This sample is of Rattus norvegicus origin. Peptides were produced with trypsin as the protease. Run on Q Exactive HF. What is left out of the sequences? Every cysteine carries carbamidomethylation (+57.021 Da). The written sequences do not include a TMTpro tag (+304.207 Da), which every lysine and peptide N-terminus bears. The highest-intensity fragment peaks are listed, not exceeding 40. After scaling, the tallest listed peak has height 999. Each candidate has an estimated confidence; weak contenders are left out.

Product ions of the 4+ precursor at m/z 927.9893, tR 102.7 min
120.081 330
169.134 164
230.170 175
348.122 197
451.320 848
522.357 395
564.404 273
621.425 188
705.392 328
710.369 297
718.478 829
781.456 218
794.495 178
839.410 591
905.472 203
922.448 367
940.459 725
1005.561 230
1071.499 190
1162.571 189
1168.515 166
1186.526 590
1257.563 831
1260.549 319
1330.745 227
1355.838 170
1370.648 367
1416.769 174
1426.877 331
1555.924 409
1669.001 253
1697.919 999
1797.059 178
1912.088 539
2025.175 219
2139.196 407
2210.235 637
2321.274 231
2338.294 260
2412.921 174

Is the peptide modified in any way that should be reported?
The answer is no.

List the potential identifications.
EFEETMDALQADIDQLEAEKTELK - 99%

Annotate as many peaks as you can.
451.320	y1
1257.563	b8
940.459	b5
839.410	b4
1186.526	b7
1912.088	y11
1555.924	y8
922.448	b5-H2O
1370.648	b9
1426.877	y7
120.081	immonium F
710.369	b3
564.404	y2
1669.001	y9
2321.274	y15-H2O
2025.175	y12
348.122	internal TMD
1071.499	b6
794.495	y4
1797.059	y10
1355.838	y6
1168.515	b7-H2O

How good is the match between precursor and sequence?
From the calculated m/z, 927.9891, an error of +0.2 ppm follows.

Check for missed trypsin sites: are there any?
1, located after K20.

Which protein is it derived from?
Dynactin subunit 1 (Dctn1, P28023), residues 1010 to 1033 (other genes whose proteins hold it: 1).

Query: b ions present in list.
b3, b4, b5, b6, b7, b8 and b9.